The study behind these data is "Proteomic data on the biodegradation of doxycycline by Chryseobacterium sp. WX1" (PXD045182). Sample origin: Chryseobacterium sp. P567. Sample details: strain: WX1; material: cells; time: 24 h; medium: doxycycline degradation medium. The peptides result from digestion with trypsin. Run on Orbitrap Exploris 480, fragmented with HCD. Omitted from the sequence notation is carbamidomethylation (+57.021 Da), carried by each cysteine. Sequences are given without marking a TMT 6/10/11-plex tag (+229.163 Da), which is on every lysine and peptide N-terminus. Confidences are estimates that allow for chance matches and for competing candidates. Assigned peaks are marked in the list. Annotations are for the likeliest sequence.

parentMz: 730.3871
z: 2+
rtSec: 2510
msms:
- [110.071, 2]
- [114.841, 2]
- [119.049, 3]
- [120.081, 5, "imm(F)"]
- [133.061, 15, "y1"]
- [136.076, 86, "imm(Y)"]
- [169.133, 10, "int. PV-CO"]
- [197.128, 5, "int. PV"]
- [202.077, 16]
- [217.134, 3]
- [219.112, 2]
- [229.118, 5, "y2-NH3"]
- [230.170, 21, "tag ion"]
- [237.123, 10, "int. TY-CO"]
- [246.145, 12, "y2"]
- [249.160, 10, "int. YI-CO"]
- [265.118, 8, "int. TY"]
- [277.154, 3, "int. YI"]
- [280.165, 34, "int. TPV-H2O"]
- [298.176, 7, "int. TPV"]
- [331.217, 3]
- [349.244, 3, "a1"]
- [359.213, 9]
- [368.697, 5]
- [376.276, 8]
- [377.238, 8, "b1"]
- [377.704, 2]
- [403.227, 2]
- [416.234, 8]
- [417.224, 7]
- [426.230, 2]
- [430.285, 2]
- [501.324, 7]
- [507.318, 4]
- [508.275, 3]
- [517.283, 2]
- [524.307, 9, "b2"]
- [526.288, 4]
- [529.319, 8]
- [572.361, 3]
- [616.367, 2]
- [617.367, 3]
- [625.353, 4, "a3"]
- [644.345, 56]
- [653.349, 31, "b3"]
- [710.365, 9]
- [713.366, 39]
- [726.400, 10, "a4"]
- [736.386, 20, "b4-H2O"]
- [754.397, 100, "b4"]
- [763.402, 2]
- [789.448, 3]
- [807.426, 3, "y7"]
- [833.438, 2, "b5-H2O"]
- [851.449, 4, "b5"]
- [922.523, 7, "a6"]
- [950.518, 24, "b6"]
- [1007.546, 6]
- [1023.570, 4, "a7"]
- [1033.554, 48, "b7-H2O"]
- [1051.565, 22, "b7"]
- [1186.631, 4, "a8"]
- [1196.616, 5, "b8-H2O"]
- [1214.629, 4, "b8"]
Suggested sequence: FFETPVTYIN
Conf.: 99%
Mods: only the fixed ones | Mass error: -0.1 ppm | Explained intensity: 70% | Backbone bonds with an ion: 9 of 9 | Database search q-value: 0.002 | Source protein: SusC/RagA family TonB-linked outer membrane protein (AOB46_06790, A0A0N0IX52) | Observed mass: 1458.760 Da